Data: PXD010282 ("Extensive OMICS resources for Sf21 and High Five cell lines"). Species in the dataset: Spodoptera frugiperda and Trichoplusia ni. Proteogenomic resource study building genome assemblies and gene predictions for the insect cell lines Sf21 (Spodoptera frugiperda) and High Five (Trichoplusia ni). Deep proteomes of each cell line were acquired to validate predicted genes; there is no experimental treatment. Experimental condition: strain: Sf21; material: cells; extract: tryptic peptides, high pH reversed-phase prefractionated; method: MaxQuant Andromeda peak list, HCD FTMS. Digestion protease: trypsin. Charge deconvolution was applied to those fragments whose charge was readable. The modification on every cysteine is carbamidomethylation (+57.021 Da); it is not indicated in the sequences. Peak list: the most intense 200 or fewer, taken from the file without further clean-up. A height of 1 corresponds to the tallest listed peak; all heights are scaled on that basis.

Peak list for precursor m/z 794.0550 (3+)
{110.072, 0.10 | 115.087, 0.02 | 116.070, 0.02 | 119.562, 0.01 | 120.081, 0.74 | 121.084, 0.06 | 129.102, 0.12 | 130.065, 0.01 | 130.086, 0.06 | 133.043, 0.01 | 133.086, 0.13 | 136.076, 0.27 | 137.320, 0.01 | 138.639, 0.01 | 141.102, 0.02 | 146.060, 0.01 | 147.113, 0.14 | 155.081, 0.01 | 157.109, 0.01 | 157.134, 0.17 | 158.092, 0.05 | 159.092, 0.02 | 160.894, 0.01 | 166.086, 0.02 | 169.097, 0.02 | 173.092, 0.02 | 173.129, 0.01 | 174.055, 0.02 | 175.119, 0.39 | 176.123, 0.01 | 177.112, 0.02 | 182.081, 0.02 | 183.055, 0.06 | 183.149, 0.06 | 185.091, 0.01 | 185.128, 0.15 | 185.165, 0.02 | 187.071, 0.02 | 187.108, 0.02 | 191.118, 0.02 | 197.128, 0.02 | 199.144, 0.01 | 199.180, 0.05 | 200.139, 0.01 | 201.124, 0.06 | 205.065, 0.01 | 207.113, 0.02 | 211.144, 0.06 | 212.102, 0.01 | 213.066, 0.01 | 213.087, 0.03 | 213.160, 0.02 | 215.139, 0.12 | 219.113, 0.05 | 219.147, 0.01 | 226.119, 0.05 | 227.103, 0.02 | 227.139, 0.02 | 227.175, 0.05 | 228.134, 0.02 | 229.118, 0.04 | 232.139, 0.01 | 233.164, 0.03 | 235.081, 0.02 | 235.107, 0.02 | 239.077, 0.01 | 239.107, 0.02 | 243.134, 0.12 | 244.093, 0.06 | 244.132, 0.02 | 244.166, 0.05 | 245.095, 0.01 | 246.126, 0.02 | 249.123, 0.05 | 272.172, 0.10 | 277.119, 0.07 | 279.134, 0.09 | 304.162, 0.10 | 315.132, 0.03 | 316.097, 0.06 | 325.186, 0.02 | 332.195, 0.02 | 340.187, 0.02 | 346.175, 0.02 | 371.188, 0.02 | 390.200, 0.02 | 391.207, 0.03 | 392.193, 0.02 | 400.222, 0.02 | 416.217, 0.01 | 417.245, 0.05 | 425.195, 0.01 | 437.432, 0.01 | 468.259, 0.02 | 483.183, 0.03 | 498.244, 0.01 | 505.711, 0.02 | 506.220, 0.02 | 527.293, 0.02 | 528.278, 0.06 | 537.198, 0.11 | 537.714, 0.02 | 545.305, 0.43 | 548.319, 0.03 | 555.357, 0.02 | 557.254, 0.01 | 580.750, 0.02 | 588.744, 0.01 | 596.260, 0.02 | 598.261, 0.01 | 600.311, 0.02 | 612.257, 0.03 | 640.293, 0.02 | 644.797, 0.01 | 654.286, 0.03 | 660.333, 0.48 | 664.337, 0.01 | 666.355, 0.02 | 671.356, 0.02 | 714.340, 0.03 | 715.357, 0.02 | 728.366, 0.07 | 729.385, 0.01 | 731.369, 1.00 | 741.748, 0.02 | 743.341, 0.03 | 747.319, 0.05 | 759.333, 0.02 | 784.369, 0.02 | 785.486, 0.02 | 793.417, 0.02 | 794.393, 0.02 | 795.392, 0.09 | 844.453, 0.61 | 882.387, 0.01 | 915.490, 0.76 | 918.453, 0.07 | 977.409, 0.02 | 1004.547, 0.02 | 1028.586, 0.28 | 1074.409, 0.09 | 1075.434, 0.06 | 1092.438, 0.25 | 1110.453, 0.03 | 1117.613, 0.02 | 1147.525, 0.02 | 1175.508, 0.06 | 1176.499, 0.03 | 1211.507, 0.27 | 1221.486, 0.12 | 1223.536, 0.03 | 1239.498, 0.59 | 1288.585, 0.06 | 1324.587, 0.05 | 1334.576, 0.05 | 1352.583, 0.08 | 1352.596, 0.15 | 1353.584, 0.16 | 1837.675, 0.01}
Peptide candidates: {"EGM[+15.9949]YLHTEDFLLAIADQLER": "99%"}
Formula: C105H162N26O35S; Calculated mass: 2379.1417 Da; Error: +0.6 ppm; Cleavages seen: 14 of 19; Measured neutral mass: 2379.143 Da; Stretches of unproven order: E1-G2, M3-H6, T7-E8
Ion assignments:
  175.119 y1
  304.162 y2
  417.245 y3
  545.305 y4
  660.333 y5
  731.369 y6
  844.453 y7
  915.490 y8
  187.071 b2
  747.319 b6
  977.409 b8
  1092.438 b9
  1239.498 b10
  1352.583 b11
  157.109 y1-H2O
  158.092 y1-NH3
  400.222 y3-NH3
  527.293 y4-H2O
  528.278 y4-NH3
  714.340 y6-NH3
  316.097 b3-H2O
  537.714 b9-H2O^2+
  1175.508 b10-CH4SO
  1221.486 b10-H2O
  1288.585 b11-CH4SO
  1334.576 b11-H2O
  1211.507 a10
  1324.587 a11
  157.134 int(LA-CO)
  185.128 int(LA)
  199.180 int(LL-CO)
  205.065 int(GM[+15.9949])
  215.139 int(LE-CO)
  227.175 int(LL)
  243.134 int(LE)
  244.093 int(DQ)
  315.132 int(ADQ)
  483.183 int(HTED)
  110.072 immonium H
  120.081 immonium F
  136.076 immonium Y
  121.084 immonium F M+1
  176.123 y1 M+1
  245.095 int(DQ) M+1